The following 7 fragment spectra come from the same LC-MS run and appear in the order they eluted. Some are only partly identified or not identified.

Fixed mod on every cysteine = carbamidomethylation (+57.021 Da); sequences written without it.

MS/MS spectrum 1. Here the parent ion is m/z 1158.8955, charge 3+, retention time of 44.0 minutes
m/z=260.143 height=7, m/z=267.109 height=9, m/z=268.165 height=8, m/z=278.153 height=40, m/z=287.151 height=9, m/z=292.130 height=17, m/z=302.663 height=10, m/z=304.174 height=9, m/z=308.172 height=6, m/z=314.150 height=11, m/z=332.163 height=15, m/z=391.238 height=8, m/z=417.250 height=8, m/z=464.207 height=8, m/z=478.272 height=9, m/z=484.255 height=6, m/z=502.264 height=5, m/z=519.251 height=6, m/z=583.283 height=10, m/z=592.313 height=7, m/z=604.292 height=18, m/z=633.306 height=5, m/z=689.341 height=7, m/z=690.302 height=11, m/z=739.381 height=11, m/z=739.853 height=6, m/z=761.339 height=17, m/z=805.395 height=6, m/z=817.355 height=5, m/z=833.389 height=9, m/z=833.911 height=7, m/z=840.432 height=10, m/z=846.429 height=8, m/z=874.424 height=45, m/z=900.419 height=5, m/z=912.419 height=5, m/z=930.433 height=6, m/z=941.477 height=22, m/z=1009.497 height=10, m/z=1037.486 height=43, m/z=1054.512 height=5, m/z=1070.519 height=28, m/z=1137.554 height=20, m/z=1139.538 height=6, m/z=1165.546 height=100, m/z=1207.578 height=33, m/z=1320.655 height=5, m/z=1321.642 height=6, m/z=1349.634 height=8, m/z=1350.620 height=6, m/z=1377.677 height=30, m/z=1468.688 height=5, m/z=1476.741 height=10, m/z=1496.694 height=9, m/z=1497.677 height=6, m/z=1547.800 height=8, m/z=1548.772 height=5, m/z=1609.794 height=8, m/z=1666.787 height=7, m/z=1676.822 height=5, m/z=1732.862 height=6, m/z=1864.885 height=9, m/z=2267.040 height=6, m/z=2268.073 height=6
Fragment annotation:
y2-H2O	260.14
internal HE	267.11
y2	278.15
b2-NH3	287.15
internal YQ	292.13
b2	304.17
internal GIH	308.17
internal PSF-H2O	314.15
internal PSF	332.16
y3	391.24
b3	464.21
y4	478.27
internal LYQP	502.26
b8++	519.25
b9++	583.28
y5	592.31
y10++	604.29
internal PSFLGM	633.31
y12++	689.34
b5	690.30
y6	739.38
b12-H2O++	739.85
b6	761.34
b13++	805.40
b14++	833.91
y7	840.43
a7	846.43
b7	874.42
y8	941.48
a8	1009.50
b8	1037.49
y19-NH3++	1054.51
y9	1070.52
a9	1137.55
b9	1165.55
y10	1207.58
y11	1320.66
a11	1321.64
b11	1349.63
y12	1377.68
y13	1476.74
b12	1496.69
y14	1547.80
b13	1609.79
b14	1666.79
y15	1676.82
y17	1864.89
Sequence: FRCPEALYQPSFLGMEAVGIHETTFNSIMK at M+1
P(correct): 0.99
PTMs: only the fixed ones
Protein match: Actin cytoplasmic type 5 (EmuJ_000036300, A0A087VX00)
Taxon: Echinococcus multilocularis

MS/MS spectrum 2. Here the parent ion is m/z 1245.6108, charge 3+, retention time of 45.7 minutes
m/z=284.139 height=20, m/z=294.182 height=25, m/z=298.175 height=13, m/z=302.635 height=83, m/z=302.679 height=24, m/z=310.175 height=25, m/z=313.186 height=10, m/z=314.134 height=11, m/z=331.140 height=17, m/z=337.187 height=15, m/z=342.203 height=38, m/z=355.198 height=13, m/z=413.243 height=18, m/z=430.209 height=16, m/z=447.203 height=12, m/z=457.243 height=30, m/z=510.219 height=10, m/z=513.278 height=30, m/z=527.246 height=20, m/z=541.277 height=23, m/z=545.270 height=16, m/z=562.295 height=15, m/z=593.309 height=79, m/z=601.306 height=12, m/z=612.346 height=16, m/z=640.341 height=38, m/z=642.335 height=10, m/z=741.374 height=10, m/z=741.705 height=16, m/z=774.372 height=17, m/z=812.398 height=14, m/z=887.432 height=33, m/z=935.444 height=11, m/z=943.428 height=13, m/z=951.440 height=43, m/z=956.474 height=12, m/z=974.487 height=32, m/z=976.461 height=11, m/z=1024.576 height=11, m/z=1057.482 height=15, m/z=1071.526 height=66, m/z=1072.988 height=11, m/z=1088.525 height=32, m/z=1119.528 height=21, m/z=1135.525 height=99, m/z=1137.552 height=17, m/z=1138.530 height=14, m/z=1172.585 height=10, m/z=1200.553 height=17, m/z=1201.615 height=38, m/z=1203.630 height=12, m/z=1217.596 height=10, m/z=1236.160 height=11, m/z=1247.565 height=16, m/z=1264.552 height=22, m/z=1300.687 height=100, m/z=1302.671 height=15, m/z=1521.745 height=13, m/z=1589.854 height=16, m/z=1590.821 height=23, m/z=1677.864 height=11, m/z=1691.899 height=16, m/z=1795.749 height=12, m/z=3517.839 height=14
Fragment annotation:
internal PW	284.14
internal PIS	298.18
y2	310.18
internal PDT	314.13
internal SGW	331.14
internal PISG	355.20
internal SGWV	430.21
internal PWY	447.20
internal PDTVN	527.25
internal PISGW	541.28
b5-NH3	545.27
b5	562.30
y4	593.31
b11++	601.31
internal PISGWV	640.34
b6-NH3	642.34
b7	774.37
y7-CH4SO	887.43
y7	951.44
b9-H2O	956.47
b9	974.49
b10-NH3	1071.53
b10	1088.53
y9	1135.53
y10-CH4SO	1200.55
b11	1201.62
y10-NH3	1247.57
y10	1264.55
b12	1300.69
Sequence: KVGYNPDTVNIVPISGWVGDNMLEPSPNM[Oxidation]PWYK at M+1
P(correct): 0.60
Lower-ranked matches: KVGYNPDTVNIVPISGWVGDN[Deamidated]MLEPSPNM[Oxidation]PWYK [0.30]

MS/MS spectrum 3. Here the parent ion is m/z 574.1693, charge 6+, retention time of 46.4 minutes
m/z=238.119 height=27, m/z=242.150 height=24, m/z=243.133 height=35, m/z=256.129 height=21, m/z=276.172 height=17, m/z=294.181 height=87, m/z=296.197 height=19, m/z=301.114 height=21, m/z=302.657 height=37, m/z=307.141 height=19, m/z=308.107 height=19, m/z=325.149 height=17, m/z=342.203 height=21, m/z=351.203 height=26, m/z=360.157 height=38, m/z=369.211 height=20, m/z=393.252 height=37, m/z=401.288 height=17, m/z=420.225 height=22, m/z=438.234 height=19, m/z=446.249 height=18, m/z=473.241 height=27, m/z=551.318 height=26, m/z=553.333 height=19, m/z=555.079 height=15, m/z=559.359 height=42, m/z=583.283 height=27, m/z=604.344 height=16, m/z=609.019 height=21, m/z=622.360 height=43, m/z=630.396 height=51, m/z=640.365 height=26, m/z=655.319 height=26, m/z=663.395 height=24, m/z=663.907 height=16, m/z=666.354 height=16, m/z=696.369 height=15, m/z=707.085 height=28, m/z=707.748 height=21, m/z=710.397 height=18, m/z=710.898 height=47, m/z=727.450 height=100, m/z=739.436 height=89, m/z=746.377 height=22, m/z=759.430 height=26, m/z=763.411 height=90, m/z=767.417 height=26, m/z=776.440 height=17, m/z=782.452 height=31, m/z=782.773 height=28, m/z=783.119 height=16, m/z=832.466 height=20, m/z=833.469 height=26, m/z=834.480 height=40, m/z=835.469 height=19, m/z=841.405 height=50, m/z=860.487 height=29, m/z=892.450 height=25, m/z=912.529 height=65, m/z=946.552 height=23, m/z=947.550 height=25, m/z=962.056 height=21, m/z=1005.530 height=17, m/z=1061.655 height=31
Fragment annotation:
b3-H2O	238.12
b3	256.13
y2-H2O	276.17
y2	294.18
internal IDL	342.20
b4-H2O	351.20
b4	369.21
y3	393.25
b6	553.33
b7-H2O	622.36
b7	640.37
y11++	663.40
internal PTRPVD	666.35
y18+++	707.09
y12++	727.45
y19+++	739.44
y13-NH3++	776.44
y20+++	782.45
y14++	834.48
Sequence: GPTLLASIDLIEPPTRPVDKPLRLPLQDVFK at M+1
P(correct): 0.90
PTMs: none

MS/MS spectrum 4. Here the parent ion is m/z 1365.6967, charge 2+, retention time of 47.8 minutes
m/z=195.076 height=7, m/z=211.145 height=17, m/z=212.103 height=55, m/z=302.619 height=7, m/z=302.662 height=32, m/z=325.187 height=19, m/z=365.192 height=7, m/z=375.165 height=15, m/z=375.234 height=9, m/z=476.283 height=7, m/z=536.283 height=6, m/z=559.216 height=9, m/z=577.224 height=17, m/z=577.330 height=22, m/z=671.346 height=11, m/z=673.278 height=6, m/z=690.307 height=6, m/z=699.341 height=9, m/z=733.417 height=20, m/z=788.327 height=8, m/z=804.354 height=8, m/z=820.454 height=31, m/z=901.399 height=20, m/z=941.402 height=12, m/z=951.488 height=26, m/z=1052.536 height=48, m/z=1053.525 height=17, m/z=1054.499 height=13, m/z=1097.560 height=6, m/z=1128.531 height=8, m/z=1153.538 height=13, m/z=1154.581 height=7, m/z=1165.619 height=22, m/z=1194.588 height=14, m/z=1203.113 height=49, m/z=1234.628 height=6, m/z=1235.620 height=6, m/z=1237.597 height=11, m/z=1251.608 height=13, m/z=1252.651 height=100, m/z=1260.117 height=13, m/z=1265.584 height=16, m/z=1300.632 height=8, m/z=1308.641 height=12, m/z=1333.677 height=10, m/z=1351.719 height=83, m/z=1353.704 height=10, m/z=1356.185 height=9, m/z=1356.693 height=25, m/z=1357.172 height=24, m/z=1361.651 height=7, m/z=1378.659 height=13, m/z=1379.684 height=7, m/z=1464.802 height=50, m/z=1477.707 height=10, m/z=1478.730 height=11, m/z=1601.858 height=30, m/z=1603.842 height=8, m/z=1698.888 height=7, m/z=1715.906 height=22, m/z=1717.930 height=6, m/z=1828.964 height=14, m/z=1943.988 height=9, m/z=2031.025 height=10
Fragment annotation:
b2	211.15
internal PN	212.10
b3	325.19
internal LNH	365.19
internal PNY	375.17
y3	375.23
y4	476.28
b5	536.28
internal PNYSD	577.22
y5	577.33
a6	671.35
internal PNYSDL	690.31
b6	699.34
y7	733.42
y8	820.45
b8	901.40
y9	951.49
y10	1052.54
y20++	1097.56
b10	1128.53
y21++	1154.58
y11	1165.62
y22-NH3++	1194.59
y22++	1203.11
y12-H2O	1234.63
y12-NH3	1235.62
a11	1237.60
y23-NH3++	1251.61
y12	1252.65
y23++	1260.12
b11	1265.58
y24++	1308.64
y13	1351.72
p-H2O++	1356.19
p-NH3++	1356.69
b12-NH3	1361.65
b12	1378.66
y14	1464.80
y15	1601.86
y16-NH3	1698.89
y16	1715.91
y17	1828.96
y18	1943.99
y19	2031.03
Sequence: LPNPNYSDLNHLVSLTMSGVTTSLR at M+1
P(correct): 0.99
PTMs: none
Protein match: Tubulin beta-3 chain (TUB-3, Q9NFZ5)
Taxon: Echinococcus multilocularis

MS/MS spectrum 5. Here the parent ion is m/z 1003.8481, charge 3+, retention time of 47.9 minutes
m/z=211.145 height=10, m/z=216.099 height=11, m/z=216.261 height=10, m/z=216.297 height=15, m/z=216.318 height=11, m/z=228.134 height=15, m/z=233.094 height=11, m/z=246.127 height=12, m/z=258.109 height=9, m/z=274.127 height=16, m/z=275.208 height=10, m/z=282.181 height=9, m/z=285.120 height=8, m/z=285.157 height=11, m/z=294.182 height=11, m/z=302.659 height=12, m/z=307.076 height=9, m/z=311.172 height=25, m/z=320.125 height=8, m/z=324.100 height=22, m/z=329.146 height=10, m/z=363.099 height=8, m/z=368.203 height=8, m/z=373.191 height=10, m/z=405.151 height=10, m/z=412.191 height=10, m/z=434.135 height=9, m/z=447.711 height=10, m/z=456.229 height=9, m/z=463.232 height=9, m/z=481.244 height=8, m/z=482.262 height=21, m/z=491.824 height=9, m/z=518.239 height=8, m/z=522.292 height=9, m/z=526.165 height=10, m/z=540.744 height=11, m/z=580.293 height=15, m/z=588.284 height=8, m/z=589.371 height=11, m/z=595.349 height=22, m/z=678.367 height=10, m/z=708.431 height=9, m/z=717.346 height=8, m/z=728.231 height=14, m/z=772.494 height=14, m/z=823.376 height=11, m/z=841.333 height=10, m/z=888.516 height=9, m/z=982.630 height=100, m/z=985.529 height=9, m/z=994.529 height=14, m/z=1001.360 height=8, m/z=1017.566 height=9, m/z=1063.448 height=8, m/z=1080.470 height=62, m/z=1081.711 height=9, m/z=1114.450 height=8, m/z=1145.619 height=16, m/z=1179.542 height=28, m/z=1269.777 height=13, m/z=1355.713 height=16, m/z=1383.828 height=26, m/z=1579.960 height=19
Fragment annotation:
y2	275.21
internal PIA	282.18
internal NPV	311.17
b2	324.10
internal CSD	363.10
internal CIV	373.19
internal CSDA	434.14
internal PIAAE	482.26
y9++	491.82
b4	526.17
internal PIAAEI	595.35
b6	728.23
y7	772.49
b7	841.33
y9	982.63
b8	1001.36
y10	1081.71
b9	1114.45
y12	1269.78
y13	1383.83
y15	1579.96
Sequence: YCSDAMICIVTNPVNSTVPIAAEILKK at M+2
P(correct): 0.85
Lower-ranked matches: YCSDAMICIVTN[Deamidated]PVNSTVPIAAEILKK at M+1 [0.15]
PTMs: only the fixed ones

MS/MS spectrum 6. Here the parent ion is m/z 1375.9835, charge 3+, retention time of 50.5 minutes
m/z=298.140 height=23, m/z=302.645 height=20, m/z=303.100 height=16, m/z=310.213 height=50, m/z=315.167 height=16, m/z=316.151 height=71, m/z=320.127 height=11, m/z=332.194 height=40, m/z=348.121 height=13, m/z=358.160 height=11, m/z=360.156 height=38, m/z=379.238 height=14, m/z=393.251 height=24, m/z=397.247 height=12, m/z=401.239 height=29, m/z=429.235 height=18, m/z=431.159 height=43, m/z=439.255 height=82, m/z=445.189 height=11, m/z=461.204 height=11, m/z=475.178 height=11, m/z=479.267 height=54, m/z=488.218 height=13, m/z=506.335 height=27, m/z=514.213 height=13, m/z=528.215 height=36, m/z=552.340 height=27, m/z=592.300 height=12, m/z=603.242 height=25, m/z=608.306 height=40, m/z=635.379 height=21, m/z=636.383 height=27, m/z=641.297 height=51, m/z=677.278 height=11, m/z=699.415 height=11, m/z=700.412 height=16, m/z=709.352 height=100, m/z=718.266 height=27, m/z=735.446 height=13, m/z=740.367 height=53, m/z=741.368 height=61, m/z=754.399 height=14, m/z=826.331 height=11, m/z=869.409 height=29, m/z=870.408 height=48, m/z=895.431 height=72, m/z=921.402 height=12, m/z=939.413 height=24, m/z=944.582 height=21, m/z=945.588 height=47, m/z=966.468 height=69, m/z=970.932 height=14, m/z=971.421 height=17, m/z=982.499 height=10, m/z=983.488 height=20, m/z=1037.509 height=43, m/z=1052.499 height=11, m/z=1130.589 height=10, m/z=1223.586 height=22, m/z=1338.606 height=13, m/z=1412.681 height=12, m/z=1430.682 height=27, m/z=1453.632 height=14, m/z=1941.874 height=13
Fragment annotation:
b3-H2O	298.14
internal PIV	310.21
y3-NH3	315.17
b3	316.15
y3	332.19
internal SEM	348.12
internal IED	358.16
internal DPF	360.16
internal PIVS	397.25
a4	401.24
b4	429.24
internal SEMI	461.20
y4	479.27
internal PFDQ	488.22
b5	592.30
internal PFDQD	603.24
y5	608.31
y6	709.35
internal PFDQDD	718.27
y7	895.43
b8-H2O	921.40
b8	939.41
y8	966.47
y16++	970.93
y9	1037.51
b9	1052.50
y10	1223.59
y11	1338.61
b12-H2O	1412.68
b12	1430.68
y12	1453.63
Sequence: LSDIYSEMISKYPIVSIEDPFDQDDWAAWTEFNAK at M+2
P(correct): 0.98
PTMs: none
Protein match: Enolase (EmuJ_000514200, A0A068Y6F2)
Taxon: Echinococcus multilocularis

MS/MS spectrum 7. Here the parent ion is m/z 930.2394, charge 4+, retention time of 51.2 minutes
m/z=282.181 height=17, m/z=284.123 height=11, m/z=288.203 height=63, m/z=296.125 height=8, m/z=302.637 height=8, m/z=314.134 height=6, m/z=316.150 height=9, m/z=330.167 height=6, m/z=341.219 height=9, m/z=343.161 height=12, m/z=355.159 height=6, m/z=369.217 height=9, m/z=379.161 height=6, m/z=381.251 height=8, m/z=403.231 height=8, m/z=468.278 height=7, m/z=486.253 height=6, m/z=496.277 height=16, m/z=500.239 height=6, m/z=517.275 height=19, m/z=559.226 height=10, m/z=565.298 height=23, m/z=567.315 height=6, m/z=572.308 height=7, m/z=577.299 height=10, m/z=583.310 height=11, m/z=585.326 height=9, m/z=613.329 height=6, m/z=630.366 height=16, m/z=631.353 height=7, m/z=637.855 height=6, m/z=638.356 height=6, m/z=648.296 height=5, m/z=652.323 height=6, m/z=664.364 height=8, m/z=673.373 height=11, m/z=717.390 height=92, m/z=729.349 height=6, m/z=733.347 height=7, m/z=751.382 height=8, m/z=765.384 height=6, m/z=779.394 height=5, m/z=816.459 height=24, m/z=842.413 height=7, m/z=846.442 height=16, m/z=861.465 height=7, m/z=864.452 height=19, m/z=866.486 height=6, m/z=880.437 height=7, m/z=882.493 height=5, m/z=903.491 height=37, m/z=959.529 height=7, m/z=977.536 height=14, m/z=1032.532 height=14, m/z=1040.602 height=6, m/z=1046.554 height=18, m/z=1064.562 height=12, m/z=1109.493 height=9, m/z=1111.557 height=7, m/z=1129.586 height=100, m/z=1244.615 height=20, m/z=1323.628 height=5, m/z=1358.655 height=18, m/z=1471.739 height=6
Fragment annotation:
internal PIA	282.18
y2	288.20
internal PES-H2O	296.13
internal PES	314.13
internal VTD	316.15
internal TDL	330.17
internal DLN	343.16
internal SPIA	369.22
internal SQY	379.16
internal PIAV	381.25
y3	403.23
internal PIAVD	496.28
internal PESVS	500.24
y4	517.28
y10++	565.30
b5	577.30
internal PIAVDS	583.31
y5-NH3	613.33
y6	717.39
b7-H2O	733.35
y7	816.46
b8-H2O	846.44
b8	864.45
y8	903.49
b9-H2O	959.53
b9	977.54
y9	1032.53
b10-H2O	1046.55
b10	1064.56
y10	1129.59
y11	1244.62
y12	1358.66
y13	1471.74
Sequence: VVSQYSSILSPIAVDSVLAVTDLNDPESVSLNDIR at M+2
P(correct): 0.90
PTMs: none
Protein match: T-complex protein 1 subunit delta (EmuJ_000909400, A0A068YGI4)
Taxon: Echinococcus multilocularis

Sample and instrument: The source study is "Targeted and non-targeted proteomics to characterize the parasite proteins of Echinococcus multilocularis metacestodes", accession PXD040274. Biological source: Echinococcus multilocularis. Experimental condition: material: metacestode vesicle tissue; method: nanoLC C18, Q Exactive, data-dependent label-free. The digest was prepared with trypsin. Fragmentation type: HCD.